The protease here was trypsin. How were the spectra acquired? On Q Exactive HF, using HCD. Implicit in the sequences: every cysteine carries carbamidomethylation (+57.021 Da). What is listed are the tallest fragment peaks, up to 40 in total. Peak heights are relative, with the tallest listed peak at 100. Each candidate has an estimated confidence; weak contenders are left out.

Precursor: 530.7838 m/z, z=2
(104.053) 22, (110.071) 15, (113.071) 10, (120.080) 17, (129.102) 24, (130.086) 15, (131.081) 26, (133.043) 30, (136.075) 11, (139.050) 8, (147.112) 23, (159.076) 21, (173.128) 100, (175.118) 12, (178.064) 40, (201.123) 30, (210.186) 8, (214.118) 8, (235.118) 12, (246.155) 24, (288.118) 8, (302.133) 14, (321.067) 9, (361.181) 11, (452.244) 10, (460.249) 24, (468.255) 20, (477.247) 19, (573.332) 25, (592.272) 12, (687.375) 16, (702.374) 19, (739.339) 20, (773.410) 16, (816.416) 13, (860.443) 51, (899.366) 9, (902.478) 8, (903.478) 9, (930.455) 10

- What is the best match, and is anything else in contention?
  SLSAELNQAK (prob. 0.99)

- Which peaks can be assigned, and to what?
  129.102 y1-H2O, 130.086 y1-NH3, 147.112 y1, 173.128 a2, 201.123 b2, 288.118 int(SAE), 460.249 y4, 573.332 y5, 702.374 y6, 773.410 y7, 860.443 y8

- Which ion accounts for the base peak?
  Assignment for m/z 173.128: a2, i.e. the first 2 residues (SL), charge 1+, minus CO.

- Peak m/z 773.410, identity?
  The peak at m/z 773.410 is y7: the last 7 residues (AELNQAK), charge 1+.

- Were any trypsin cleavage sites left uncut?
  Count: 0.

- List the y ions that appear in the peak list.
  y1, y4, y5, y6, y7 and y8.